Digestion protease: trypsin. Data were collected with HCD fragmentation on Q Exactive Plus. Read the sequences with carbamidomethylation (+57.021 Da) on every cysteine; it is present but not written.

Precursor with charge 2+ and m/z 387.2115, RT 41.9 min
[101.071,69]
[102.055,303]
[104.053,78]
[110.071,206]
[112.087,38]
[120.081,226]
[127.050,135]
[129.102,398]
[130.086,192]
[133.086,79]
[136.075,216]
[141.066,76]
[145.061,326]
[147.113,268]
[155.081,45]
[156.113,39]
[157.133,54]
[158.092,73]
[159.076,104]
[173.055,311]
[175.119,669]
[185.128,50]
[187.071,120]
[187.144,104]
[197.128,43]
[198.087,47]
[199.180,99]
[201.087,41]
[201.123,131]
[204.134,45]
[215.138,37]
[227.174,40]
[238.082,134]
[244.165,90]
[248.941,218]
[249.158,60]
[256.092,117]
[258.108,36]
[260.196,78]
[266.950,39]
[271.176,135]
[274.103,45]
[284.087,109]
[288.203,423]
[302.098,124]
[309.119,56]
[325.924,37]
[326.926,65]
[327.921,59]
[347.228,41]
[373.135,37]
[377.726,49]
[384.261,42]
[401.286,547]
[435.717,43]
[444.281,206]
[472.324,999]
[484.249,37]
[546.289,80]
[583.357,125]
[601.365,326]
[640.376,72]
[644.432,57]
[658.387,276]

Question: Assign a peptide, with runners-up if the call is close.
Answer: N(+0.98)GEALIR - 99%

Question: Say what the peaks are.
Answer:
- immonium E, 102.055
- immonium R-NH3, 112.087
- a2, 145.061
- int. AL-CO, 157.133
- y1-NH3, 158.092
- int. GE-CO, 159.076
- b2, 173.055
- y1, 175.119
- int. AL, 185.128
- int. GE, 187.071
- int. LI-CO, 199.180
- int. EA, 201.087
- int. LI, 227.174
- int. GEA, 258.108
- y2-NH3, 271.176
- a3, 274.103
- b3-H2O, 284.087
- y2, 288.203
- b3, 302.098
- b4, 373.135
- y3-NH3, 384.261
- y3, 401.286
- y4, 472.324
- y5-H2O, 583.357
- y5, 601.365
- y6-H2O, 640.376
- y6, 658.387

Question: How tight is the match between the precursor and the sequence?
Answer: That is an error of +0.7 ppm, since the calculated m/z is 387.2112.

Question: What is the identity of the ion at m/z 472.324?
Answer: For m/z 472.324, the assignment is y4: the last 4 residues (ALIR), charge 1+.